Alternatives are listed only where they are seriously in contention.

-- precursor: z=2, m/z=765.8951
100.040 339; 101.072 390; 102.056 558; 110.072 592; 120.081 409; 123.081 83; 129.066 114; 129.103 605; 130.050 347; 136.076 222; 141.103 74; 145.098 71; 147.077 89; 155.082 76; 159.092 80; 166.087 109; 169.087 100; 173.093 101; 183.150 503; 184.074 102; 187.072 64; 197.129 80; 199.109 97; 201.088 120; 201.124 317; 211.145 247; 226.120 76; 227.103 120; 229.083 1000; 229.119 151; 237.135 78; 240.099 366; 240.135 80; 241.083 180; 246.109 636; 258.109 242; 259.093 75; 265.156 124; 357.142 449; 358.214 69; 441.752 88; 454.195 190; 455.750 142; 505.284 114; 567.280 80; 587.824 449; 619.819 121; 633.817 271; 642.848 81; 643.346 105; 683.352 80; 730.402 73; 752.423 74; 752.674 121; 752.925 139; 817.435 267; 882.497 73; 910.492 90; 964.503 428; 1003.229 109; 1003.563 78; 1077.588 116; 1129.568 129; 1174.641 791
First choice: (ac)-GEQPIFSTRAHVF
Estimated confidence: confident, 99%
Runners-up: none
Mods: acetylation on the N-terminus | Mass error: +8.5 ppm | Explained intensity: 64% | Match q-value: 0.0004
Fragment ions:
100.040 339 <b1>; 101.072 390 <imm. Q>; 102.056 558 <imm. E>; 110.072 592 <imm. H>; 120.081 409 <imm. F>; 123.081 83 <unassigned>; 129.066 114 <unassigned>; 129.103 605 <unassigned>; 130.050 347 <unassigned>; 136.076 222 <unassigned>; 141.103 74 <unassigned>; 145.098 71 <unassigned>; 147.077 89 <unassigned>; 155.082 76 <unassigned>; 159.092 80 <unassigned>; 166.087 109 <y1>; 169.087 100 <unassigned>; 173.093 101 <unassigned>; 183.150 503 <int PI-CO>; 184.074 102 <unassigned>; 187.072 64 <unassigned>; 197.129 80 <unassigned>; 199.109 97 <unassigned>; 201.088 120 <a2>; 201.124 317 <unassigned>; 211.145 247 <int PI>; 226.120 76 <int QP>; 227.103 120 <unassigned>; 229.083 1000 <b2>; 229.119 151 <unassigned>; 237.135 78 <int HV>; 240.099 366 <int EQ-H2O>; 240.135 80 <unassigned>; 241.083 180 <unassigned>; 246.109 636 <unassigned>; 258.109 242 <int EQ>; 259.093 75 <unassigned>; 265.156 124 <y2>; 357.142 449 <b3>; 358.214 69 <int PIF>; 441.752 88 <unassigned>; 454.195 190 <b4>; 455.750 142 <unassigned>; 505.284 114 <unassigned>; 567.280 80 <b5>; 587.824 449 <y10^2>; 619.819 121 <unassigned>; 633.817 271 <b11^2>; 642.848 81 <y11-H2O^2>; 643.346 105 <y11-NH3^2>; 683.352 80 <b12^2>; 730.402 73 <y6>; 752.423 74 <unassigned>; 752.674 121 <unassigned>; 752.925 139 <unassigned>; 817.435 267 <y7>; 882.497 73 <unassigned>; 910.492 90 <unassigned>; 964.503 428 <y8>; 1003.229 109 <unassigned>; 1003.563 78 <unassigned>; 1077.588 116 <y9>; 1129.568 129 <b10>; 1174.641 791 <y10>

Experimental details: The sample comes from Mus musculus. Keep in mind that nobody digested this sample with a protease before measuring it. Fragment ions were generated by HCD.